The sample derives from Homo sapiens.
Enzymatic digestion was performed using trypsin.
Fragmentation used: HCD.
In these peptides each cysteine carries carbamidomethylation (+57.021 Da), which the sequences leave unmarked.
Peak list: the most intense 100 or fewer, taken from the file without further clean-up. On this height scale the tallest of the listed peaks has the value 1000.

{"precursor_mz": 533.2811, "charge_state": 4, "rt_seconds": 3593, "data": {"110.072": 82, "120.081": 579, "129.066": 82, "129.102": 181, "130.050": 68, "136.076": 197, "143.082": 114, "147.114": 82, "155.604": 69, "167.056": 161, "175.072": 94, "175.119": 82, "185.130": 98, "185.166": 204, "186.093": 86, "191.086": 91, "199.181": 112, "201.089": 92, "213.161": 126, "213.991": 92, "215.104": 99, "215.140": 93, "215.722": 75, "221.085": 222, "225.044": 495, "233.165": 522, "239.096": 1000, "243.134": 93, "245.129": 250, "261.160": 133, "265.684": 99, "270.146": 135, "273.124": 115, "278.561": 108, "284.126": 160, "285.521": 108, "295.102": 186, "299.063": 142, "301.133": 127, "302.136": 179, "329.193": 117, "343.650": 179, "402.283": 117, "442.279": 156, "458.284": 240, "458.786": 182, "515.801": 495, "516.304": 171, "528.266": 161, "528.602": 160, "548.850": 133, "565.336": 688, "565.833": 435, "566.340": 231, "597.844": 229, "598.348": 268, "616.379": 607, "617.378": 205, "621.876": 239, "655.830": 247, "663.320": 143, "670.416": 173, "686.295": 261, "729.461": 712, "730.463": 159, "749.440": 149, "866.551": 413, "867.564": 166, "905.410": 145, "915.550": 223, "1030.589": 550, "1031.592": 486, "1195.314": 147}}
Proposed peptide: (+43.01)-GHYTEGAELVDSVLDVVRK (0.90)
Mods: carbamylation on the N-terminus
Elemental formula: C92H148N26O32
Precursor mass error: +9.4 ppm
Neutral mass: 2129.095 Da
Stretches of unproven order: G1-E8, S12-V13, D15-V16, V17-R18
Fragment ions:
147.114 → y1
402.283 → y3
616.379 → y5
729.461 → y6
915.550 → y8
458.284 → y8++
1030.589 → y9
515.801 → y9++
565.336 → y10++
621.876 → y11++
129.102 → y1-H2O
284.126 → VDS-H2O internal
302.136 → VDS internal
110.072 → imm. H
136.076 → imm. Y
458.786 → y8++ isotope
516.304 → y9++ isotope
565.833 → y10++ isotope
566.340 → y10++ 2nd isotope
617.378 → y5 isotope
730.463 → y6 isotope
1031.592 → y9 isotope